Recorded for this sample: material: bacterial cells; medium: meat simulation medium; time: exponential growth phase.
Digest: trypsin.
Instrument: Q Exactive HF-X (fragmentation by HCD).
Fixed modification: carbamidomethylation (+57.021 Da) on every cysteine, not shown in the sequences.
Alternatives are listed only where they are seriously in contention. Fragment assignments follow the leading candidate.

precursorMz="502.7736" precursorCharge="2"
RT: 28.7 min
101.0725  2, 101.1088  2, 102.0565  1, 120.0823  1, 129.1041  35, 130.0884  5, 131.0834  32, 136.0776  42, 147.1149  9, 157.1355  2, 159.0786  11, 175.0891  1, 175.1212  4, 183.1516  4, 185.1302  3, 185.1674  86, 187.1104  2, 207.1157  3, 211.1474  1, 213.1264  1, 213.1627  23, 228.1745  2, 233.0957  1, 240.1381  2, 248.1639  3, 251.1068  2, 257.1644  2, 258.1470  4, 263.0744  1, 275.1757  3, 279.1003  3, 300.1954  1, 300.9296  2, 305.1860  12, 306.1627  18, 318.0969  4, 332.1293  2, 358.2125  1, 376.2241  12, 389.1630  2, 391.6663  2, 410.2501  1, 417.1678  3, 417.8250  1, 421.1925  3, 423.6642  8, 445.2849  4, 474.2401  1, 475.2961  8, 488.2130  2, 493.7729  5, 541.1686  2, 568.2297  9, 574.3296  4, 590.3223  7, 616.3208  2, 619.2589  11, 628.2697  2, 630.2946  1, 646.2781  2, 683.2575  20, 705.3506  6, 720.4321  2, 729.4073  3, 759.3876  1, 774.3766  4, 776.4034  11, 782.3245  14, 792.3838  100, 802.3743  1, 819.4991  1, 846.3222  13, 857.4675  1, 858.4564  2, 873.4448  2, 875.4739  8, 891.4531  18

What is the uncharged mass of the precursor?
1003.533 Da, which is the difference m/z − 1.00728 multiplied by 2.

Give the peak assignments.
147.1149 [y1 +K]; 248.1639 [y2 +T]; 305.1860 [y3 +G]; 376.2241 [y4 +A]; 475.2961 [y5 +V]; 590.3223 [y6 +D]; 705.3506 [y7 +D]; 792.3838 [y8 +S]; 891.4531 [y9 +V]; 213.1627 [b2 +IV]; 300.1954 [b3 +S]; 129.1041 [y1-H2O]; 130.0884 [y1-NH3]; 358.2125 [y4-H2O]; 774.3766 [y8-H2O]; 873.4448 [y9-H2O]; 185.1674 [a2]; 493.7729 [precursor-H2O++]; 187.1104 [internal-VS]; 318.0969 [internal-SDD]; 417.1678 [internal-VSDD]; 101.1088 [immonium K]

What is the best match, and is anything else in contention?
#1 IVSDDVAGTK (prob. 0.99)
Likely co-fragmented peptide: SAYDM(ox)DMR (2+, m/z 502.70): 159.0786 [b2]; 175.1212 [y1]; 306.1627 [y2]; 421.1925 [y3]; 568.2297 [y4]; 683.2575 [y5]; 846.3222 [y6]